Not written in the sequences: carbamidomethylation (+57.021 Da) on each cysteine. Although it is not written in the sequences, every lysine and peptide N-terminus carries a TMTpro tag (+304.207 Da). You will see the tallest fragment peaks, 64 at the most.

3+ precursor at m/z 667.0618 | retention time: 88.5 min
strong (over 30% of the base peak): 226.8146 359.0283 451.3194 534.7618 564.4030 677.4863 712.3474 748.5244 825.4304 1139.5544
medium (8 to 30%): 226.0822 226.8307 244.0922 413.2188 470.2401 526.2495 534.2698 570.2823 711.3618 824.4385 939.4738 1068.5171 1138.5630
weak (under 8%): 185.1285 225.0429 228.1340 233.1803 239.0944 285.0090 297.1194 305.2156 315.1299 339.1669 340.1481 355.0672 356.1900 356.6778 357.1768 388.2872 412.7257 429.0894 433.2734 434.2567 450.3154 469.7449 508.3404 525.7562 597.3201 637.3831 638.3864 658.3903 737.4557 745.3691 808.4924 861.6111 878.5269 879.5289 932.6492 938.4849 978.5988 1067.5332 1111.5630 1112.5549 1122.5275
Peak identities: 451.32 (y1 +K), 564.40 (y2 +L), 677.49 (y3 +L), 748.52 (y4 +A), 861.61 (y5 +I), 932.65 (y6 +A), 433.27 (b1 +Q), 711.36 (b3 +YD), 824.44 (b4 +I), 938.48 (b5 +N), 1067.53 (b6 +E), 1138.56 (b7 +A), 297.12 (internal NEA-H2O), 315.13 (internal NEA), 339.17 (internal INE-H2O), 357.18 (internal INE), 305.22 (intact tag)
Shortlist:
* QYDINEAIALLK	very strong
Modifications: only the fixed ones; Calculated mass: 1998.1647 Da; Mass error: -0.6 ppm; Explained intensity: 34%; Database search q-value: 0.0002; Precursor neutral mass: 1998.164 Da; Order not shown by the fragments: Y2-D3

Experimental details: For digestion, trypsin was used. Instrument = Orbitrap Fusion Lumos.